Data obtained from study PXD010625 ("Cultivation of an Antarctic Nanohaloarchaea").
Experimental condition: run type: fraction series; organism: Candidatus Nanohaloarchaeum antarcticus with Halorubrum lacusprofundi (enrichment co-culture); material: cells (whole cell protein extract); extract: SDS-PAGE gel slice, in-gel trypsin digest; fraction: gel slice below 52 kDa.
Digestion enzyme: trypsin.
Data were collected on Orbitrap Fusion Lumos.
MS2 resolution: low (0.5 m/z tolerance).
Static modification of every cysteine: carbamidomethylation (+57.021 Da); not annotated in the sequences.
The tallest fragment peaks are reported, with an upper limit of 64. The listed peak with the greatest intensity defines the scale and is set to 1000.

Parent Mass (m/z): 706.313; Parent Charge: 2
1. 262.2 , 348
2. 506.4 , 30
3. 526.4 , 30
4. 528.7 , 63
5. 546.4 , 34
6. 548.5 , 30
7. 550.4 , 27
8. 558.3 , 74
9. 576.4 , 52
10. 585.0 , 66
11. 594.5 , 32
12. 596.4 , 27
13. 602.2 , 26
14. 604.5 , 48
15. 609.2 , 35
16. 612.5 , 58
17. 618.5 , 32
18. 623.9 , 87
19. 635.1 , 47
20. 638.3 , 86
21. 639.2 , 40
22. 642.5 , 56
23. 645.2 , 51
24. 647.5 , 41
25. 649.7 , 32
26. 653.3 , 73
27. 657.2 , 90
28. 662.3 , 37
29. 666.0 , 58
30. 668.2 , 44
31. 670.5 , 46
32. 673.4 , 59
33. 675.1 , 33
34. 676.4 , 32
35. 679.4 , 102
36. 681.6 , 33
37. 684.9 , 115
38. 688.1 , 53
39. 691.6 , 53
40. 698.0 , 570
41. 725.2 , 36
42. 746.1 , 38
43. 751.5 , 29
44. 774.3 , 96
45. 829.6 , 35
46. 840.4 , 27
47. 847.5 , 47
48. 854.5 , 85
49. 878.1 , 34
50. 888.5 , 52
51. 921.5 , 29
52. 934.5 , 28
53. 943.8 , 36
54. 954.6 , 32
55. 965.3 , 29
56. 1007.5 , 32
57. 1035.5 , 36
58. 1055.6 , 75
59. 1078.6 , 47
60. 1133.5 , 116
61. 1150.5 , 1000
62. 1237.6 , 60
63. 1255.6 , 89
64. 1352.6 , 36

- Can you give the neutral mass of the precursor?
  That works out to 1410.611 Da: (m/z − 1.00728) × 2.

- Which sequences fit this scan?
    RGGSAESEGGFDSR, 99%

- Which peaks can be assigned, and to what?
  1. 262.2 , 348 [y2]
2. 506.4 , 30 [unknown]
3. 526.4 , 30 [unknown]
4. 528.7 , 63 [unknown]
5. 546.4 , 34 [unknown]
6. 548.5 , 30 [unknown]
7. 550.4 , 27 [unknown]
8. 558.3 , 74 [b6]
9. 576.4 , 52 [unknown]
10. 585.0 , 66 [unknown]
11. 594.5 , 32 [unknown]
12. 596.4 , 27 [unknown]
13. 602.2 , 26 [unknown]
14. 604.5 , 48 [unknown]
15. 609.2 , 35 [unknown]
16. 612.5 , 58 [unknown]
17. 618.5 , 32 [unknown]
18. 623.9 , 87 [unknown]
19. 635.1 , 47 [unknown]
20. 638.3 , 86 [y6]
21. 639.2 , 40 [y6 M+1]
22. 642.5 , 56 [unknown]
23. 645.2 , 51 [b7]
24. 647.5 , 41 [unknown]
25. 649.7 , 32 [unknown]
26. 653.3 , 73 [unknown]
27. 657.2 , 90 [unknown]
28. 662.3 , 37 [unknown]
29. 666.0 , 58 [unknown]
30. 668.2 , 44 [unknown]
31. 670.5 , 46 [unknown]
32. 673.4 , 59 [unknown]
33. 675.1 , 33 [unknown]
34. 676.4 , 32 [unknown]
35. 679.4 , 102 [unknown]
36. 681.6 , 33 [unknown]
37. 684.9 , 115 [unknown]
38. 688.1 , 53 [unknown]
39. 691.6 , 53 [unknown]
40. 698.0 , 570 [unknown]
41. 725.2 , 36 [unknown]
42. 746.1 , 38 [unknown]
43. 751.5 , 29 [unknown]
44. 774.3 , 96 [b8]
45. 829.6 , 35 [unknown]
46. 840.4 , 27 [unknown]
47. 847.5 , 47 [unknown]
48. 854.5 , 85 [y8]
49. 878.1 , 34 [unknown]
50. 888.5 , 52 [b10]
51. 921.5 , 29 [unknown]
52. 934.5 , 28 [unknown]
53. 943.8 , 36 [unknown]
54. 954.6 , 32 [unknown]
55. 965.3 , 29 [unknown]
56. 1007.5 , 32 [a11]
57. 1035.5 , 36 [b11]
58. 1055.6 , 75 [unknown]
59. 1078.6 , 47 [unknown]
60. 1133.5 , 116 [b12-NH3]
61. 1150.5 , 1000 [b12]
62. 1237.6 , 60 [unknown]
63. 1255.6 , 89 [y13]
64. 1352.6 , 36 [unknown]

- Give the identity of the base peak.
  mz=1150.5; ion=b12; description=the first 12 residues (RGGSAESEGGFD), charge 1+

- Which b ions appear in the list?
  b6, b7, b8, b10, b11 and b12.

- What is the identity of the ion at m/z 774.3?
  The peak at m/z 774.3 comes from b8, that is, the first 8 residues (RGGSAESE), charge 1+.